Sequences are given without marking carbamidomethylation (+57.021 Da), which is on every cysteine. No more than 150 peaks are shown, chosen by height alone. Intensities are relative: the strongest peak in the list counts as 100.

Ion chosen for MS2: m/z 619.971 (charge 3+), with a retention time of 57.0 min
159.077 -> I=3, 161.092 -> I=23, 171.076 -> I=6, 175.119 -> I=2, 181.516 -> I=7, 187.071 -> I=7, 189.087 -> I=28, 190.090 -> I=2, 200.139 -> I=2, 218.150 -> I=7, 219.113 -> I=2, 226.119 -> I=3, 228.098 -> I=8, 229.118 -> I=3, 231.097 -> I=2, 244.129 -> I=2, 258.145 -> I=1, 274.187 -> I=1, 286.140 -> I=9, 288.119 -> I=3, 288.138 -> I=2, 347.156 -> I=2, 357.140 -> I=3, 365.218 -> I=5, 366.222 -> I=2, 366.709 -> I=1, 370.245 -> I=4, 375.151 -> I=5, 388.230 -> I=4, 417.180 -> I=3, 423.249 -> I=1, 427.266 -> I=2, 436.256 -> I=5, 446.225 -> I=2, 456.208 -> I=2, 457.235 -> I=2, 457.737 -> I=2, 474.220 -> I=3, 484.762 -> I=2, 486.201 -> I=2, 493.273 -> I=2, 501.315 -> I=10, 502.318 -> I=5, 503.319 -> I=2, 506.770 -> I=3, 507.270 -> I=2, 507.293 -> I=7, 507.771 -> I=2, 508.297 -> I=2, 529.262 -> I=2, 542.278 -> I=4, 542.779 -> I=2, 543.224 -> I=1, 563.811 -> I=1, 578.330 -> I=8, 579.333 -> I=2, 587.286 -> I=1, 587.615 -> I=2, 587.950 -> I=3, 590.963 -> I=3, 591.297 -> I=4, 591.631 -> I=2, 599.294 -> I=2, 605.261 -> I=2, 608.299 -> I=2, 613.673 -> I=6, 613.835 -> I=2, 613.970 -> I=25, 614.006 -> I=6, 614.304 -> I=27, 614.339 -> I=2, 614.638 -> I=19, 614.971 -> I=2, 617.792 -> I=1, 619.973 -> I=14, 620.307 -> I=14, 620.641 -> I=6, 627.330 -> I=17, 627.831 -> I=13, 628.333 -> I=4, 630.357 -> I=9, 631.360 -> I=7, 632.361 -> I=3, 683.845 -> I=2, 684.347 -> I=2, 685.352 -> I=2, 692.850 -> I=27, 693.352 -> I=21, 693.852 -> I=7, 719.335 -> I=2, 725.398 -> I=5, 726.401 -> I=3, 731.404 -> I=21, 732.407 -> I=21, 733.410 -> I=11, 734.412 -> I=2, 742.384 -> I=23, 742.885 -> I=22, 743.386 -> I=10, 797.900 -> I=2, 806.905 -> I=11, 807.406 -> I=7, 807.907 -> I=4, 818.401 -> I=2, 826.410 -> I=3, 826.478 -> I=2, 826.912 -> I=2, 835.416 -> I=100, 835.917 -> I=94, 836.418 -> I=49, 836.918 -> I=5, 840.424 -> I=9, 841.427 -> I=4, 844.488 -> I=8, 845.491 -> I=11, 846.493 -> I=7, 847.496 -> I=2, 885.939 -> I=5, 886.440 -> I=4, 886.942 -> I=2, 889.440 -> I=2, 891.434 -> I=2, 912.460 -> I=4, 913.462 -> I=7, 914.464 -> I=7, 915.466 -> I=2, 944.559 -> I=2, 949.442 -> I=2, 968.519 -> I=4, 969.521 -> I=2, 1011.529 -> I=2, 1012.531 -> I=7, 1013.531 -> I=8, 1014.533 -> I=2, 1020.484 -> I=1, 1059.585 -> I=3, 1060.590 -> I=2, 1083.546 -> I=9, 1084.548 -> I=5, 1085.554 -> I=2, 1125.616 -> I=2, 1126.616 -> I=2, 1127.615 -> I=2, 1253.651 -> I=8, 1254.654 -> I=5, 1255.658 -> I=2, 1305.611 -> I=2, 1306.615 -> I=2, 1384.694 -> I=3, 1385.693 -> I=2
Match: STGEVMGIDKDFAAAFAK - 99%
PTMs: none | Elemental formula: C82H128N20O27S | Calculated mass: 1856.8978 Da | Bond coverage: 15 of 17 | From protein: Carbamoyl phosphate synthase arginine-specific large chain, chloroplastic (CHLRE_08g358580v5, A0A2K3DGA4) | Position in protein: 1005-1022 | Measured neutral mass: 1856.891 Da | Order taken from the database: G7-I8, A17-K18
Identified fragments: 835.416 (y16^2), 835.917 (y16^2+i), 836.418 (y16^2+2i), 189.087 (b2), 614.304 (parent-H2O^3+i), 692.850 (y13^2), 613.970 (parent-H2O^3), 161.092 (a2), 742.384 (y14^2), 742.885 (y14^2+i), 693.352 (y13^2+i), 614.638 (parent-H2O^3+2i), 627.330 (y12^2), 620.307 (parent^3+i), 619.973 (parent^3), 627.831 (y12^2+i), 806.905 (y15^2), 743.386 (y14^2+2i), 840.424 (y8), 286.140 (internal GEV), 1083.546 (y10), 578.330 (y6), 228.098 (b3-H2O), 1253.651 (y12), 507.293 (y5), 693.852 (y13^2+2i), 218.150 (y2), 187.071 (internal GE), 807.406 (y15^2+i), 171.076 (b2-H2O), 620.641 (parent^3+2i), 365.218 (y3), 885.939 (y17^2), 1084.548 (y10+i), 436.256 (y4), 725.398 (y7), 836.918 (y16^2+3i), 375.151 (b4), 1254.654 (y12+i), 591.297 (y17^3+i), 628.333 (y12^2+2i), 886.440 (y17^2+i), 542.278 (y10^2), 968.519 (y9), 807.907 (y15^2+2i), 841.427 (y8+i), 159.077 (internal TG), 726.401 (y7+i), 1384.694 (y13), 590.963 (y17^3), 357.140 (b4-H2O), 826.410 (y16-H2O^2), 417.180 (internal GEVM), 229.118 (internal EV), 474.220 (b5), 288.119 (internal TGE), 484.762 (y9^2), 826.912 (y16-H2O^2+i), 886.942 (y17^2+2i), 579.333 (y6+i), 456.208 (b5-H2O), 969.521 (y9+i), 347.156 (a4), 614.971 (parent-H2O^3+3i), 542.779 (y10^2+i), 797.900 (y15-H2O^2), 1385.693 (y13+i), 190.090 (b2+i), 591.631 (y17^3+2i), 244.129 (internal DK), 366.222 (y3+i), 508.297 (y5+i), 1255.658 (y12+2i), 446.225 (a5), 683.845 (y13-H2O^2), 200.139 (y2-H2O), 1085.554 (y10+2i), 219.113 (internal FA), 605.261 (b6), 288.138 (internal VMG)
Probable co-eluting peptide: KQLGPCLDVLTEINVR (3+, m/z 619.01): 175.119 (y1), 274.187 (y2), 370.245 (b3), 388.230 (y3), 427.266 (b4), 501.315 (y4), 630.357 (y5), 684.347 (b6), 731.404 (y6), 844.488 (y7), 912.460 (b8), 1011.529 (b9)

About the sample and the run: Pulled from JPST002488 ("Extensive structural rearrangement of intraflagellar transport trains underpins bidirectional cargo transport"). Species sampled: Chlamydomonas reinhardtii. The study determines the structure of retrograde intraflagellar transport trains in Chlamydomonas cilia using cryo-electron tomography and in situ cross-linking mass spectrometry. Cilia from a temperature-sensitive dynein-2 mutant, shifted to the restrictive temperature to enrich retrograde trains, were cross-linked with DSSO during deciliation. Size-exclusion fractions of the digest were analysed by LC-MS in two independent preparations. The sample: strain: CC-4422 (dhc1b-3, mt+); genotype: dhc1b-3 temperature-sensitive dynein-2 heavy chain mutant; material: cilia; treatment: 34 °C for 10 hours, in situ DSSO cross-linking; medium: Tris-acetate-phosphate (TAP); extract: DSSO cross-linked peptides, size exclusion chromatography fraction; fraction: SEC C4. Proteolysis was carried out with trypsin. The measurements were made on Orbitrap Eclipse.